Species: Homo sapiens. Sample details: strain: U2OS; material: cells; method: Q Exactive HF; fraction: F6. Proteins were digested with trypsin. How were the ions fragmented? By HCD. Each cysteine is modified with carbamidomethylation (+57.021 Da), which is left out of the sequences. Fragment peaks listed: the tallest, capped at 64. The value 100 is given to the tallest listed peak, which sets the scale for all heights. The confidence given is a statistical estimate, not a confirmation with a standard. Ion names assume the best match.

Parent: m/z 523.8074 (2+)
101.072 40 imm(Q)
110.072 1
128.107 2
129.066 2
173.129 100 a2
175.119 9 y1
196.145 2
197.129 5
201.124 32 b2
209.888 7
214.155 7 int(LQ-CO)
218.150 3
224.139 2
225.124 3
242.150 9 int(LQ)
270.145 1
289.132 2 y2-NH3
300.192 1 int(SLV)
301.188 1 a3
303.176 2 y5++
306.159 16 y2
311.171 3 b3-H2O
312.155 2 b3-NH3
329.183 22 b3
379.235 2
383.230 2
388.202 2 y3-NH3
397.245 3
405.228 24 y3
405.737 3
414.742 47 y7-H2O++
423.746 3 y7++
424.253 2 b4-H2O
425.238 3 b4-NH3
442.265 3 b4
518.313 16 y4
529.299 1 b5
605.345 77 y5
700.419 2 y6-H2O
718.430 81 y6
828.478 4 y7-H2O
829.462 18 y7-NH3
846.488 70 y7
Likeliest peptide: SLQLSLVMR
Confidence in the match: very high, 99%
Molecular formula: C45H83N13O13S
Monoisotopic mass: 1045.5954 Da
From protein: Immediate early response gene 2 protein (IER2, Q9BTL4)
Location: 33-41
Organism: Homo sapiens
Order taken from the database: S1-L2